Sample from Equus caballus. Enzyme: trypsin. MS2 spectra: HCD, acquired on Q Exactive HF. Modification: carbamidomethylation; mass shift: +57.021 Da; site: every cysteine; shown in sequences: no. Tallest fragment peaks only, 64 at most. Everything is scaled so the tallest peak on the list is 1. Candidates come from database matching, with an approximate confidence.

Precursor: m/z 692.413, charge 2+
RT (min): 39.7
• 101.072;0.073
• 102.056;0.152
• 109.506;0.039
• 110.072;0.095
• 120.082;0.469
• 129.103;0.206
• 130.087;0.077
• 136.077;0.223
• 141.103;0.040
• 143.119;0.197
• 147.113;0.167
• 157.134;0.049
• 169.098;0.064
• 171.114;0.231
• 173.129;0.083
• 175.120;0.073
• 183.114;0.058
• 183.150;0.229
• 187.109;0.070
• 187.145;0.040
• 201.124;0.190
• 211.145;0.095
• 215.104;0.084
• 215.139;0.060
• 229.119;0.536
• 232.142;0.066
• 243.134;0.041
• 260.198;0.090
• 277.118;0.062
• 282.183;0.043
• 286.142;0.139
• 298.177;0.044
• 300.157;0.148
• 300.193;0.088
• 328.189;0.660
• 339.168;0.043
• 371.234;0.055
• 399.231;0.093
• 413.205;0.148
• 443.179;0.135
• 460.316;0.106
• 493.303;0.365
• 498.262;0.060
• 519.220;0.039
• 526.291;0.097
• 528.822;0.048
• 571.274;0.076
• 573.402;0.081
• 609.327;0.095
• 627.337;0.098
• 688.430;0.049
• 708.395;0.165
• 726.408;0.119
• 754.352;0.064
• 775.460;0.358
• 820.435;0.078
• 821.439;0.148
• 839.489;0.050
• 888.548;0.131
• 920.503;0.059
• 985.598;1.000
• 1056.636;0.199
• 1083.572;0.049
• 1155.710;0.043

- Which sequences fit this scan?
  * LDVAPISDITVIK (near certain, 99%)

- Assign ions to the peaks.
  147.113 y1; 260.198 y2; 460.316 y4; 573.402 y5; 688.430 y6; 775.460 y7; 888.548 y8; 985.598 y9; 493.303 y9^2; 1056.636 y10; 528.822 y10^2; 1155.710 y11; 229.119 b2; 328.189 b3; 129.103 y1-H2O; 130.087 y1-NH3; 201.124 a2; 300.193 a3; 141.103 internal-AP-CO; 143.119 internal-VA-CO; 169.098 internal-AP; 171.114 internal-VA; 183.150 internal-PI-CO; 187.109 internal-DV-CO; 187.145 internal-IT-CO; 211.145 internal-PI; 215.104 internal-DV; 215.139 internal-IT; 282.183 internal-API; 286.142 internal-DVA; 298.177 internal-PIS; 413.205 internal-PISD; 526.291 internal-PISDI; 627.337 internal-PISDIT

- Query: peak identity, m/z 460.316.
  What appears at m/z 460.316 is y4, namely the last 4 residues (TVIK), charge 1+.